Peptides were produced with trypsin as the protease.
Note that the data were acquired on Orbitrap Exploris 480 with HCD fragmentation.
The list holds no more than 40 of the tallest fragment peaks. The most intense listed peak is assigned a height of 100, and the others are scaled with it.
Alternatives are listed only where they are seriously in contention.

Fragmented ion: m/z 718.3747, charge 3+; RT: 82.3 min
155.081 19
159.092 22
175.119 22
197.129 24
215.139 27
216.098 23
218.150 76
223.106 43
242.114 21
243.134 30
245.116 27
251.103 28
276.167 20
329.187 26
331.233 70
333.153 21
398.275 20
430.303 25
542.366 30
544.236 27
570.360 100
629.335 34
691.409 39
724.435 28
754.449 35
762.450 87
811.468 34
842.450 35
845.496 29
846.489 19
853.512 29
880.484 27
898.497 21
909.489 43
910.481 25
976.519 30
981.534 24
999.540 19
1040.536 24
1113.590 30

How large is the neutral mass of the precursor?
2152.102 Da = 3 × (m/z − 1.00728).

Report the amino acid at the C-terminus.
The residue is lysine (K).

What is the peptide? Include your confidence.
KIGVTAPGSSTNMM[+15.9949]ANFVLAK
Confidence: very high, 98%
Close rivals: none in contention

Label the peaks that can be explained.
y2 = 218.150, y3 = 331.233, y4 = 430.303, y6 = 691.409, y7 = 762.450, y8 = 909.489, y9 = 1040.536, b4 = 398.275, b6 = 570.360, b8 = 724.435, b9 = 811.468, b10 = 898.497, b11 = 999.540, b12 = 1113.590, b10-H2O = 880.484, b11-H2O = 981.534, a6 = 542.366, internal-PG = 155.081, internal-TN = 216.098, internal-PGS = 242.114, internal-ANF = 333.153, internal-PGSSTN = 544.236

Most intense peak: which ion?
Peak m/z 570.360 -> b6: the first 6 residues (KIGVTA), charge 1+.

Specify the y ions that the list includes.
y2, y3, y4, y6, y7, y8 and y9.

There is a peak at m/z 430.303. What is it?
m/z: 430.303 | Ion: y4 | Description: the last 4 residues (VLAK), charge 1+

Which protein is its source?
ABC-type transporter, periplasmic component (Rmet_2122, Q1LLH5), residues 143 to 163.